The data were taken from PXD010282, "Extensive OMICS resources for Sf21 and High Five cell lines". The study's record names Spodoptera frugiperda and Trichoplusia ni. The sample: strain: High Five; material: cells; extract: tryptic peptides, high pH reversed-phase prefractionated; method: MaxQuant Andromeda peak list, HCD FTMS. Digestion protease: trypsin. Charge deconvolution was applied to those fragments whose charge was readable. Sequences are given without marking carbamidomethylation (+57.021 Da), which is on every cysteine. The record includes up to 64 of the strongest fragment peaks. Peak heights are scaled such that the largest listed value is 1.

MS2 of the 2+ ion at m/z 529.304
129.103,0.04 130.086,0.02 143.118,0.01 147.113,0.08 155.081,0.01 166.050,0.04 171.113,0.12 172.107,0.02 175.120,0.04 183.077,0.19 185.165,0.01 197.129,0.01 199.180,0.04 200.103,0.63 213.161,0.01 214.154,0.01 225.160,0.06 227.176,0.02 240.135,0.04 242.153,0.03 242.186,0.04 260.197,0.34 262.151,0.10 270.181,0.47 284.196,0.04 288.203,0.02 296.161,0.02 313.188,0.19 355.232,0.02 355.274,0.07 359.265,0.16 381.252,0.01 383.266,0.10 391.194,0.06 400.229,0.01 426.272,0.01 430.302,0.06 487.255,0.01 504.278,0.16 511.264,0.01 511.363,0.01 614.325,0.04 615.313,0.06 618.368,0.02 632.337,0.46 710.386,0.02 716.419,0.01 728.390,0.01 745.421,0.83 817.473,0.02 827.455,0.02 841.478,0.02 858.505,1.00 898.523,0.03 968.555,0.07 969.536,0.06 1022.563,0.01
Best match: AQIIQLESR, confident, 99%
Mods: none; Molecular formula: C45H80N14O15; Bond coverage: 7 of 8; Species: Trichoplusia ni; Observed mass: 1056.593 Da
Fragment ions:
129.103,0.04(unassigned) 130.086,0.02(unassigned) 143.118,0.01(unassigned) 147.113,0.08(unassigned) 155.081,0.01(unassigned) 166.050,0.04(unassigned) 171.113,0.12(unassigned) 172.107,0.02(a2) 175.120,0.04(y1) 183.077,0.19(b2-NH3) 185.165,0.01(unassigned) 197.129,0.01(unassigned) 199.180,0.04(internal II-CO) 200.103,0.63(b2) 213.161,0.01(unassigned) 214.154,0.01(unassigned) 225.160,0.06(unassigned) 227.176,0.02(internal II) 240.135,0.04(unassigned) 242.153,0.03(unassigned) 242.186,0.04(unassigned) 260.197,0.34(unassigned) 262.151,0.10(y2) 270.181,0.47(unassigned) 284.196,0.04(unassigned) 288.203,0.02(unassigned) 296.161,0.02(b3-NH3) 313.188,0.19(b3) 355.232,0.02(internal QII) 355.274,0.07(unassigned) 359.265,0.16(unassigned) 381.252,0.01(unassigned) 383.266,0.10(unassigned) 391.194,0.06(y3) 400.229,0.01(unassigned) 426.272,0.01(b4) 430.302,0.06(unassigned) 487.255,0.01(y4-NH3) 504.278,0.16(y4) 511.264,0.01(unassigned) 511.363,0.01(unassigned) 614.325,0.04(y5-H2O) 615.313,0.06(y5-NH3) 618.368,0.02(unassigned) 632.337,0.46(y5) 710.386,0.02(unassigned) 716.419,0.01(unassigned) 728.390,0.01(y6-NH3) 745.421,0.83(y6) 817.473,0.02(unassigned) 827.455,0.02(unassigned) 841.478,0.02(y7-NH3) 858.505,1.00(y7) 898.523,0.03(unassigned) 968.555,0.07(y8-H2O) 969.536,0.06(y8-NH3) 1022.563,0.01(unassigned)